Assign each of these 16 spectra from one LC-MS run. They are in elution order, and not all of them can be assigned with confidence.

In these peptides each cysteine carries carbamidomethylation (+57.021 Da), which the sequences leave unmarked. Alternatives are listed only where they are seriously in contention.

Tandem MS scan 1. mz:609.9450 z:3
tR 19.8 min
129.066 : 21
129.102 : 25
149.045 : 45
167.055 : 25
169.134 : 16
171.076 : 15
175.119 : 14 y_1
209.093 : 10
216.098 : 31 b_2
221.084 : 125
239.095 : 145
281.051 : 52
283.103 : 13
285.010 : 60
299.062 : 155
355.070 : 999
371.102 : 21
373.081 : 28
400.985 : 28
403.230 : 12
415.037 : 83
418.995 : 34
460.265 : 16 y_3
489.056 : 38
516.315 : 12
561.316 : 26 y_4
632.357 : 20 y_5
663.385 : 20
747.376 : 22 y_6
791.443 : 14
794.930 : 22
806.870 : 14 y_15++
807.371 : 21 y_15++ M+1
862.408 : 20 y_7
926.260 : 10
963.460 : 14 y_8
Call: TNPSHAEGATDDATWVR (confidence 90%)
Elemental formula: C76H114N24O29 | Error: -2.8 ppm

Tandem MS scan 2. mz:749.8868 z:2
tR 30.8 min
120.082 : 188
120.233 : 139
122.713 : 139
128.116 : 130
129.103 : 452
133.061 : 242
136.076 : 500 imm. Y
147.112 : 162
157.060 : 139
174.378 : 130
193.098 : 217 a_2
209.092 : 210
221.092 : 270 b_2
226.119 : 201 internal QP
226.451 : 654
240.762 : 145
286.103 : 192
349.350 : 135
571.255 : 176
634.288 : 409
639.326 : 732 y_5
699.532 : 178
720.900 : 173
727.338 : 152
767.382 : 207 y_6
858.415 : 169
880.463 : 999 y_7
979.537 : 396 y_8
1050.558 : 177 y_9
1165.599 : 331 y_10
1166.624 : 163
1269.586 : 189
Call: GYIDAVIQPHETR (confidence 99%)
Elemental formula: C66H103N19O21 | Error: +1.0 ppm

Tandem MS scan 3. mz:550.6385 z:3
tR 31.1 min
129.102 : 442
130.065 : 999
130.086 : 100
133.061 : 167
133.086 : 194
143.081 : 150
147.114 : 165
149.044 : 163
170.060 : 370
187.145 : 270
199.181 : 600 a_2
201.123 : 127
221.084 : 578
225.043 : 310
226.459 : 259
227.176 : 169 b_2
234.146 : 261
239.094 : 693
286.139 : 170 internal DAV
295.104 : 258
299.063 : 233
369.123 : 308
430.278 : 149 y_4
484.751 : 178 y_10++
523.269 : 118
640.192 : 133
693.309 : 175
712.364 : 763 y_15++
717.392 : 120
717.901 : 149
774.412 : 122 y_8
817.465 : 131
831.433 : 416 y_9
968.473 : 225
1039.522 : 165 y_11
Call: LIDAVVAHGTAGDIAAR (confidence 90%)
Elemental formula: C71H120N22O23 | Error: +2.4 ppm

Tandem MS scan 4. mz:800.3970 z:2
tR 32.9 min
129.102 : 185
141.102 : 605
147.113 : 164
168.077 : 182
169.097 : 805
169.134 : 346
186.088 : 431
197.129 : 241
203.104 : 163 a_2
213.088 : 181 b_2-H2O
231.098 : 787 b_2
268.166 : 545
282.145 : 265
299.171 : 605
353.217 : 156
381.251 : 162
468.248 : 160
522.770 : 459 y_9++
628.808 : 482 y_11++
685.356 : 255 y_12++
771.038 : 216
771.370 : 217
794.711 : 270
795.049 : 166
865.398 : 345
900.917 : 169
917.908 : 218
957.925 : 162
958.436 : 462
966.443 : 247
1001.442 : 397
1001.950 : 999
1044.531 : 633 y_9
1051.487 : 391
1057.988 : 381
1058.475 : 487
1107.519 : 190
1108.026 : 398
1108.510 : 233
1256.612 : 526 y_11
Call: TELPDPSEQSLVER (confidence 60%)

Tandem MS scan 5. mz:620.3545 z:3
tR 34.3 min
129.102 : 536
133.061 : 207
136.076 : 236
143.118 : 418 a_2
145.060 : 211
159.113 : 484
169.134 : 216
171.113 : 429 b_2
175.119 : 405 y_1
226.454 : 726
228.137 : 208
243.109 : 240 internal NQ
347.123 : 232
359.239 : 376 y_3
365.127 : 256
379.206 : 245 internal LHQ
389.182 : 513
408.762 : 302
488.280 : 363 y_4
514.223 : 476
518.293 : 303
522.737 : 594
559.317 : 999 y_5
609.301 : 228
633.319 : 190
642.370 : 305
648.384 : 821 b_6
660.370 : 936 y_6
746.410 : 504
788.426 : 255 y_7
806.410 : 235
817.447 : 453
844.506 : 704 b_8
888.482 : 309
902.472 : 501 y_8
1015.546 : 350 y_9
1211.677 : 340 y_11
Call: VAVLHQPVLNQTAEAIR (confidence 99%)
Elemental formula: C82H139N25O24 | Error: -0.4 ppm

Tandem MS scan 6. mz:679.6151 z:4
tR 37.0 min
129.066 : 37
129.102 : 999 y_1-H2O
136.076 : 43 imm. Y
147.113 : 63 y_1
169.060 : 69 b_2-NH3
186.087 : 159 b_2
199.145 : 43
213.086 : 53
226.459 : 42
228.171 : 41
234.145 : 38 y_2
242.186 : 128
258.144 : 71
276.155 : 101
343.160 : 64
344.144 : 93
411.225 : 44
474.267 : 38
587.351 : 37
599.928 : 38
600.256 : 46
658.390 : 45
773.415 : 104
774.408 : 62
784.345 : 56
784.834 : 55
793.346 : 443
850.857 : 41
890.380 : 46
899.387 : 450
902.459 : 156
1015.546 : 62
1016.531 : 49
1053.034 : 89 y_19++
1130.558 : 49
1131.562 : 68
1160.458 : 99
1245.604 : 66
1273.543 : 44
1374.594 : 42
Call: GQVVVKPGTTTPHTEFEGQVYILSK (confidence 60%)
Probable second peptide in the scan: LNDLEDALQQAK (2+), giving b_3 (343.160), y_4 (474.267), y_5 (587.351), y_6 (658.390), y_7 (773.415), y_8 (902.459), y_9 (1015.546)

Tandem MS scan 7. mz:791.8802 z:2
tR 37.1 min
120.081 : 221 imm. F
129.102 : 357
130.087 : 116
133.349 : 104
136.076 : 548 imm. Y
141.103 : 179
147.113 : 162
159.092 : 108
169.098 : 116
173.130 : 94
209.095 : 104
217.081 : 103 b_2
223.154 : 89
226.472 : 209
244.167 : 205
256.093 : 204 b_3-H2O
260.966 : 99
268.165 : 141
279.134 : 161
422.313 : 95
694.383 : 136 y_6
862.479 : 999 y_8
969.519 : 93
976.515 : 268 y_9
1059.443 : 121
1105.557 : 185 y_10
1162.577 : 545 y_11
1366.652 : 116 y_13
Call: DTGFGENPATLAYAR (confidence 90%)
Elemental formula: C69H103N19O24 | Error: +2.2 ppm

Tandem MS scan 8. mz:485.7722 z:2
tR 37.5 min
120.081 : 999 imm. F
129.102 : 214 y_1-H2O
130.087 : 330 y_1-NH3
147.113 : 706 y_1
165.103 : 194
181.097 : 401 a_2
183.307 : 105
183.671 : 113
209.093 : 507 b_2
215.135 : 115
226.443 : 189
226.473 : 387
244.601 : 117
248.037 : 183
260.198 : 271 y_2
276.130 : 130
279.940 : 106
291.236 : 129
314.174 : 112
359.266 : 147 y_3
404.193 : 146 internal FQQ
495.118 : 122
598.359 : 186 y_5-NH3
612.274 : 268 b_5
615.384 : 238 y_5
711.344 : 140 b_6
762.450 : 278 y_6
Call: [-17.0265]-QPFQQVIK (confidence 99%)
Elemental formula: C46H71N11O12 | Error: +1.5 ppm

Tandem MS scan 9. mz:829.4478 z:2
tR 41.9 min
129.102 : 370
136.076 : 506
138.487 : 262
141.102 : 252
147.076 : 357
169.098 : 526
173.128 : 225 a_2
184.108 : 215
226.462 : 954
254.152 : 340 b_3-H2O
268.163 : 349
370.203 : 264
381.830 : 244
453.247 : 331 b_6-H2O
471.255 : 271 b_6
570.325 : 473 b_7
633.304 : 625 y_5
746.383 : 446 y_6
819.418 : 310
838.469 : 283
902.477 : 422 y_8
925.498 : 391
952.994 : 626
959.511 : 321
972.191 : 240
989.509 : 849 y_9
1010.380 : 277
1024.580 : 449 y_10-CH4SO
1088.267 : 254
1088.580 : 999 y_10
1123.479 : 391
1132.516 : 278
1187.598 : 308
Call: VTAAGAVVSGVIPM[+15.9949]VDR (confidence 90%)
Elemental formula: C71H124N20O23S | Error: -3.5 ppm

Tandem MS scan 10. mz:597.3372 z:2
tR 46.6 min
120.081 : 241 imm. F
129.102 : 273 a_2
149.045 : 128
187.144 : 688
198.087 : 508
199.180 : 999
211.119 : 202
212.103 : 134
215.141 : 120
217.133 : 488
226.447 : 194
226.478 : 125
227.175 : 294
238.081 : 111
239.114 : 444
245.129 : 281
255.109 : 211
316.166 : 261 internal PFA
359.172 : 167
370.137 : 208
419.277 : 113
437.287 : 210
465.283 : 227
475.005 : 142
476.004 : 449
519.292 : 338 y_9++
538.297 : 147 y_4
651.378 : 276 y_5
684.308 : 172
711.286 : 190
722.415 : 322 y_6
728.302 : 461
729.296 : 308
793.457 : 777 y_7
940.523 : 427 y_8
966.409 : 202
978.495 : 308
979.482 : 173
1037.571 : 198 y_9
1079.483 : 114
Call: GVPFAALVTYR (confidence 99%)
Elemental formula: C57H88N14O14 | Error: -0.5 ppm

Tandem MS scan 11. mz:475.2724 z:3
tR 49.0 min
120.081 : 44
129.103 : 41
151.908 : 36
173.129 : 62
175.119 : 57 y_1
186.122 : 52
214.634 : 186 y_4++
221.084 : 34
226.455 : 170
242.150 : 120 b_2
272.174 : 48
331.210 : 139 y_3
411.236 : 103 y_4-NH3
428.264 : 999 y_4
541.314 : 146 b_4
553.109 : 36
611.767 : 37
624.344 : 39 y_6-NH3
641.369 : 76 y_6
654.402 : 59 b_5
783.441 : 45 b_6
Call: IQWILENVPGVR (confidence 99%)
Elemental formula: C66H106N18O17 | Error: -2.1 ppm

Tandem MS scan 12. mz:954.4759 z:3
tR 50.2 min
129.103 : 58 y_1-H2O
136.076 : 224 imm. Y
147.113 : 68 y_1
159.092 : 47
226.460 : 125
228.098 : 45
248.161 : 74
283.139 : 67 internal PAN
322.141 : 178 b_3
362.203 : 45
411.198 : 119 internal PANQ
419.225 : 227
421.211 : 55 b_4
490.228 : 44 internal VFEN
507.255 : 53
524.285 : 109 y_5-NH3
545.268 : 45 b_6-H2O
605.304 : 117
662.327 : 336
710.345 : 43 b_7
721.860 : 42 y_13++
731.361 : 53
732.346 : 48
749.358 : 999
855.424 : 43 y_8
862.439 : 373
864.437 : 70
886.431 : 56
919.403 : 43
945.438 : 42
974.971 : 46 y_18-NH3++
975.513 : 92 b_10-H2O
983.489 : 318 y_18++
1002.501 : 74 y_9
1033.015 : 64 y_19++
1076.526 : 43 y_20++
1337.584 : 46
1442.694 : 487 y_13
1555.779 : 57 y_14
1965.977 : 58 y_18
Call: TGYVAAFSVPANQLPDEVFENAHSGIK (confidence 90%)
Elemental formula: C129H193N33O41 | Error: +0.9 ppm

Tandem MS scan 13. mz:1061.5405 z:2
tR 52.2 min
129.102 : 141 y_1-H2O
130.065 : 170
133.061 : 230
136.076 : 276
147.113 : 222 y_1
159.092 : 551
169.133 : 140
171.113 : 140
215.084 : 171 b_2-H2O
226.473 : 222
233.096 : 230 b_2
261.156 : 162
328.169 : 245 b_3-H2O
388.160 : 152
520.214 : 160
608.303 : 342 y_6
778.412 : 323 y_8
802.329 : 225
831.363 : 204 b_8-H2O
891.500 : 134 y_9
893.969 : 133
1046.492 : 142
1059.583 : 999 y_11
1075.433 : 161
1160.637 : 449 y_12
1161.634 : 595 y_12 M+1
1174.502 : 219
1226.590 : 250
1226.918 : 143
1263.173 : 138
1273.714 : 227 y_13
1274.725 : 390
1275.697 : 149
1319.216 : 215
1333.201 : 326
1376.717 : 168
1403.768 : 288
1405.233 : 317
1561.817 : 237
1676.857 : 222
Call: MTLTDGTELTPALGIGAFADK (confidence 90%)
Elemental formula: C93H152N22O32S | Error: +0.0 ppm

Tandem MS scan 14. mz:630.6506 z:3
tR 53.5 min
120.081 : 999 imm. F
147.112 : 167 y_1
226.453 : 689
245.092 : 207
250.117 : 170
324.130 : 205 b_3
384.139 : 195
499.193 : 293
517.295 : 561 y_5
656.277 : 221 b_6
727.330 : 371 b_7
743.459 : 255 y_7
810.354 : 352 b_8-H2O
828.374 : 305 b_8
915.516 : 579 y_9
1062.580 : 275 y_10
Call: DHAFANATFGDLLGALEK (confidence 90%)
Elemental formula: C85H128N22O27 | Error: -1.0 ppm

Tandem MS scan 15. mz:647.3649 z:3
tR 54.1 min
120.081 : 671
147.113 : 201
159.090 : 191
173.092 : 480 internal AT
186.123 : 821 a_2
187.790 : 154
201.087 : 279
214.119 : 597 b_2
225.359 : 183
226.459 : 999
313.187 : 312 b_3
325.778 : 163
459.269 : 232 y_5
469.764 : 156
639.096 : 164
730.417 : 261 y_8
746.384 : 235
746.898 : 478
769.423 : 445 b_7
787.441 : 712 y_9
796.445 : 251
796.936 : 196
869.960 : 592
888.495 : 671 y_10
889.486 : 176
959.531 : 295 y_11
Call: NVVIIDDVLATGGTLAAAAR (confidence 90%)
Elemental formula: C84H146N24O28 | Error: -0.5 ppm

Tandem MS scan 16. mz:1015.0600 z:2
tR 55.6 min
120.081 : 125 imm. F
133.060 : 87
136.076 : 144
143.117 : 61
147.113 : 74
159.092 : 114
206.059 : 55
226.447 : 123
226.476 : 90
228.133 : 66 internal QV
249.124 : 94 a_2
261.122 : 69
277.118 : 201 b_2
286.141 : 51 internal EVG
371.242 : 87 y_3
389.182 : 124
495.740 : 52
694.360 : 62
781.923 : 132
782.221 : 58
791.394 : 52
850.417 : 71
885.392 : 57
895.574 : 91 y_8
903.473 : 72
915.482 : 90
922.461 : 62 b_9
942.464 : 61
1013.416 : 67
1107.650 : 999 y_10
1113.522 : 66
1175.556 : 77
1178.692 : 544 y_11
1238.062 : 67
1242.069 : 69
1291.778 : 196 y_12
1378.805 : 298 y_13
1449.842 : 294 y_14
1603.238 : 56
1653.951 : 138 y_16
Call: FEVGFASLAPDLQVLAPVR (confidence 99%)
Elemental formula: C95H149N23O26 | Error: +0.5 ppm

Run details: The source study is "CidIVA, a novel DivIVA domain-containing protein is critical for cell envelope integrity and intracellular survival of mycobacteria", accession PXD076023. The sample: organism: Mycobacterium smegmatis; material: cell lysate immunoprecipitate; treatment: anti-FLAG pull-down; time: 12 h growth. The digest was prepared with trypsin. Instrument used: orbitrap. Fragmentation used: HCD.